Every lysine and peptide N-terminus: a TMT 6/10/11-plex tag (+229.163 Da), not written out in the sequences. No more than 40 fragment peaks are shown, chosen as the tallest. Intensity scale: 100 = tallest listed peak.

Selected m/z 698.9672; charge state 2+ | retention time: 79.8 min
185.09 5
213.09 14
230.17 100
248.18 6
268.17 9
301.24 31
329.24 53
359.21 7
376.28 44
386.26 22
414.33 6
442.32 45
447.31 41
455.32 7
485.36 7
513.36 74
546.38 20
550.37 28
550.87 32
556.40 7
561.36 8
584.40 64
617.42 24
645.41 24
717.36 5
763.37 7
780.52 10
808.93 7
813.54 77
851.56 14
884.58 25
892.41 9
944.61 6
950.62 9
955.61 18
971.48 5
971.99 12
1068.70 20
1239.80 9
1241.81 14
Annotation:
m/z 376.28: y1 +K
m/z 447.31: y2 +A
m/z 546.38: y3 +V
m/z 617.42: y4 +A
m/z 813.54: y6 +PV
m/z 884.58: y7 +A
m/z 955.61: y8 +A
m/z 1068.70: y9 +L
m/z 329.24: b1 +V
m/z 442.32: b2 +L
m/z 513.36: b3 +A
m/z 584.40: b4 +A
m/z 780.52: b6 +PV
m/z 851.56: b7 +A
m/z 950.62: b8 +V
m/z 301.24: a1
m/z 414.33: a2
m/z 485.36: a3
m/z 556.40: a4
m/z 268.17: int(APV)
m/z 230.17: cleaved tag
Top candidate: VLAAPVAVAK
Estimated confidence: secure
PTMs: only the fixed ones; Molecular formula: C60[13C]8H119N13[15N]2O15; Precursor mass error: -1.5 ppm; Cleavages seen: 8 of 9; Measured neutral mass: 1395.920 Da

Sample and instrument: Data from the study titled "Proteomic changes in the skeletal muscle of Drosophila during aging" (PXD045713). The analysed material came from Drosophila melanogaster. Sample conditions: run type: fraction series; strain: w1118; material: thorax (skeletal muscle), male; mixed conditions: age 1 week and 8 weeks; fraction: 12. Digestion was done with trypsin. Data were collected with HCD fragmentation on Orbitrap Fusion.